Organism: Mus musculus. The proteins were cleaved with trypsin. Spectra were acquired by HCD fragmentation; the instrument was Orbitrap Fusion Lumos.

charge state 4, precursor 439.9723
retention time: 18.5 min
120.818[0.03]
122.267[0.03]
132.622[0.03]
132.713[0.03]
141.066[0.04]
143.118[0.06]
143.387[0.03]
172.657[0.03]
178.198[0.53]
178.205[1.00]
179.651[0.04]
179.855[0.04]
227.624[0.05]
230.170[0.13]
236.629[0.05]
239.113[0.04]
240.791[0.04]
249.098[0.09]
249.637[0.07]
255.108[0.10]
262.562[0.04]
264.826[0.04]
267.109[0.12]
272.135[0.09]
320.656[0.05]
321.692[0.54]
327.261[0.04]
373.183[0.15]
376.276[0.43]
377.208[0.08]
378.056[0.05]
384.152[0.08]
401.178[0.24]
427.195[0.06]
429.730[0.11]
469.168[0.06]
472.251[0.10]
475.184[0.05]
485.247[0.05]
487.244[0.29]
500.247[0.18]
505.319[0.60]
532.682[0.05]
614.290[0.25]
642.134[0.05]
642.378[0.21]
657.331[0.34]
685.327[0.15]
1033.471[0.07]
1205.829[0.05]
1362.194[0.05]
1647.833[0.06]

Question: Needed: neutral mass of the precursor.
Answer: 1755.860 Da, found by subtracting 1.00728 from the m/z and multiplying the difference by 4.

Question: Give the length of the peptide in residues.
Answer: The peptide is 13 residues long.

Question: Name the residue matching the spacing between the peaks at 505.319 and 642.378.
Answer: With a residue mass of 137.059, histidine (H) matches the gap of 137.059.

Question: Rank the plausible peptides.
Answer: DREVNAVDSEHEK(+229.16) - almost certain, 99%

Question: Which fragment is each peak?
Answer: 376.276 (y1), 505.319 (y2), 642.378 (y3), 321.692 (y3(2+)), 429.730 (y5(2+)), 487.244 (y6(2+)), 272.135 (b2), 401.178 (b3), 500.247 (b4), 614.290 (b5), 685.327 (b6), 377.208 (y4-H2O(2+)), 255.108 (b2-NH3), 384.152 (b3-NH3), 373.183 (a3), 472.251 (a4), 657.331 (a6), 239.113 (int EH-CO), 249.098 (int EH-H2O), 267.109 (int EH), 469.168 (int DSEH), 230.170 (whole tag)

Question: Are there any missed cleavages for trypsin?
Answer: 1 found, after R2.